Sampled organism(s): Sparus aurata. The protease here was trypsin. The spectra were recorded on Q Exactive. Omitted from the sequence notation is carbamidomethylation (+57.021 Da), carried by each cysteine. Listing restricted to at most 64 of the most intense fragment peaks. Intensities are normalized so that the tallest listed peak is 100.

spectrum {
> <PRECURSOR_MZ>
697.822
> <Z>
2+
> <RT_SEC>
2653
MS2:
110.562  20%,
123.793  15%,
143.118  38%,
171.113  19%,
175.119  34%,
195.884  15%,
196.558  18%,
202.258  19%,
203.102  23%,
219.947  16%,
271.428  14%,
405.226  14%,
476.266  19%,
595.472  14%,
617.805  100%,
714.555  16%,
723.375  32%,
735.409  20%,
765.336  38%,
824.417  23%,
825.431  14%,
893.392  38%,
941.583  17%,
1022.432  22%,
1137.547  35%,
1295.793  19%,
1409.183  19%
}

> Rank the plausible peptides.
- GLTTEQCEAMVR	secure

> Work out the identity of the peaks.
{"y1": 175.119, "y3": 405.226, "y4": 476.266, "y6": 765.336, "y7": 893.392, "y8": 1022.432, "b2": 171.113, "a2": 143.118}

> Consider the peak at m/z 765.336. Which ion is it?
At m/z 765.336 the ion is y6, which denotes the last 6 residues (CEAMVR), charge 1+.

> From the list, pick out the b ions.
b2.